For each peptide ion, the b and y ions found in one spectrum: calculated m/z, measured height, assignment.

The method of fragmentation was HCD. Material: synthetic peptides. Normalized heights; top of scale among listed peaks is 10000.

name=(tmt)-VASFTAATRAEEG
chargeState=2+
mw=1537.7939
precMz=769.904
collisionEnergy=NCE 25
Product m/z  Abund        label
329.239      4299         b1
400.276      2200         b2
487.308      1200         b3
567.827      2800         b9 2+
603.346      700          b10 2+
634.376      900          b4
667.867      4900         b11 2+
732.388      10000        b12 2+
733.348      500          y7
735.424      900          b5
804.385      1000         y8
806.461      800          b6
877.498      900          b7
905.432      1000         y9
978.546      600          b8
1052.501     800          y10
1139.533     1400         y11
1210.570     3501         y12
END

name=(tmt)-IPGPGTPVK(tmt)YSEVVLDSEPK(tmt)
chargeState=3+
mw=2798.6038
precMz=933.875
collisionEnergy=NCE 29
Product m/z  Abund        label
343.254      8423         b1
376.276      947          y1
440.307      316          b2
473.328      5791         y2
497.328      316          b3
602.371      316          y3
653.418      526          b9 2+
689.403      2632         y4
734.950      316          b10 2+
752.450      211          b6
778.466      842          b11 2+
804.430      1053         y5
842.987      1053         b12 2+
892.522      1158         b13 2+
917.514      1473         y6
926.527      316          y12 2+
942.056      1263         b14 2+
998.598      632          b15 2+
1016.583     1158         y7
1024.588     1263         y14 2+
1056.111     1790         b16 2+
1099.627     316          b17 2+
1115.651     632          y8
1152.149     1053         y17 2+
1164.149     1578         b18 2+
1180.659     421          y18 2+
1229.186     10000        y19 2+
1331.726     526          y10
1494.789     316          y11
END

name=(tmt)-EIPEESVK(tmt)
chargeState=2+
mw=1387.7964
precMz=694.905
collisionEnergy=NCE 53
Product m/z  Abund        label
359.213      10000        b1
376.276      1700         y1
472.297      1100         b2
475.344      400          y2
562.376      400          y3
691.419      100          y4
698.392      200          b4
917.514      200          y6
END

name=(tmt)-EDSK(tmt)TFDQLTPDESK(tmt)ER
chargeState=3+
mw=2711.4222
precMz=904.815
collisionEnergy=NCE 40
Product m/z  Abund        label
175.119      3101         y1
304.162      400          y2
331.213      1100         y3 2+
359.213      1700         b1
374.729      1000         y4 2+
439.251      2800         y5 2+
459.768      700          b4 2+
474.240      4399         b2
510.292      800          b5 2+
545.291      1300         y7 2+
561.272      500          b3
583.827      600          b6 2+
595.814      300          y8 2+
641.340      10000        b7 2+
652.356      200          y9 2+
661.419      200          y3
705.369      4199         b8 2+
716.386      900          y10 2+
748.451      1801         y4
761.911      1000         b9 2+
812.435      400          b10 2+
847.433      300          y12 2+
877.494      3201         y5
992.521      400          y6
1089.574     2900         y7
1120.102     400          y15 2+
1190.621     800          y8
1269.663     300          b16 2+
1281.673     900          b7
1303.706     300          y9
1431.764     400          y10
END